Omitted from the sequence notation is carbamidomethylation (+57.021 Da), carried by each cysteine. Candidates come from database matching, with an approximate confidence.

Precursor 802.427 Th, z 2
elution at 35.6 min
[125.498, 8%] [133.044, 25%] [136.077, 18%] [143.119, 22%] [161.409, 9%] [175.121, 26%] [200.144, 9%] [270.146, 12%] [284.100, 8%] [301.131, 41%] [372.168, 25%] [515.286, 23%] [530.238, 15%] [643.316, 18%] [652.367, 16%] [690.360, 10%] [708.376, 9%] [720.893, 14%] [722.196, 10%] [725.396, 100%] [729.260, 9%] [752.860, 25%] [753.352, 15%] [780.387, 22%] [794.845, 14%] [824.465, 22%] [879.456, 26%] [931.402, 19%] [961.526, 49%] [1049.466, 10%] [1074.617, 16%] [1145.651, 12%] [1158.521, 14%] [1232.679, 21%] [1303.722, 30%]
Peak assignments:
- 175.121: y1
- 725.396: y7
- 824.465: y8
- 961.526: y9
- 1074.617: y10
- 1145.651: y11
- 1232.679: y12
- 1303.722: y13
- 652.367: y13++
- 720.893: y14++
- 301.131: b2
- 372.168: b3
- 530.238: b5
- 643.316: b6
- 780.387: b7
- 879.456: b8
- 708.376: y7-NH3
- 136.077: Imm-Y
Top hit: YHASAIHVPGPEVAR (0.90)
Modifications: none
Matched intensity: 67%

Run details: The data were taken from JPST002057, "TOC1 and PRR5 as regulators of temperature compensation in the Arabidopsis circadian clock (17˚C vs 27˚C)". Sample organism: Arabidopsis thaliana. Peptides were generated by digestion with trypsin. These are HCD spectra acquired on Orbitrap Exploris 480.